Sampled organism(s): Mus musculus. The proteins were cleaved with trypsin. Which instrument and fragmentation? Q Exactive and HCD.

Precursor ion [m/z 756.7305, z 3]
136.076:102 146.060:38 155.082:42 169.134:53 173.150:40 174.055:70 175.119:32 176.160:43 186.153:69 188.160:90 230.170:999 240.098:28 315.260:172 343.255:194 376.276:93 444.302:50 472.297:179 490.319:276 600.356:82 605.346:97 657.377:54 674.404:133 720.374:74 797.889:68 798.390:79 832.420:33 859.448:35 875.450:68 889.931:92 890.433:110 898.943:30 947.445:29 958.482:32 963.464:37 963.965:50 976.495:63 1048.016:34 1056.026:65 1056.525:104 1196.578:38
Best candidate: (tmt)-IEQGW(diox)TYGPVRDDNK(tmt) (prob. 90%)
Modifications: a TMT 6/10/11-plex tag on the N-terminus, dioxidation on W5 and a TMT 6/10/11-plex tag on K15
Calculated mass: 2267.1588 Da
Explained intensity: 79%
Cleavages seen: 11 of 14
Protein's organism: Mus musculus
Order taken from the database: Y7-G8, P9-R11
Fragment matches: 136.08 = imm(Y) | 155.08 = GP internal | 230.17 = whole tag | 315.26 = a1 | 343.26 = b1 | 376.28 = y1 | 444.30 = a2 | 472.30 = b2 | 490.32 = y2 | 600.36 = b3 | 605.35 = y3 | 657.38 = b4 | 720.37 = y4 | 797.89 = y11-NH3++ | 798.39 = y11-NH3++ M+1 | 832.42 = b12++ | 859.45 = y5-NH3 | 875.45 = b5 | 889.93 = b13++ | 890.43 = y13-NH3++ | 898.94 = y13++ | 958.48 = b6-H2O | 963.46 = y14++ | 963.97 = y14++ M+1 | 976.50 = b6 | 1196.58 = b8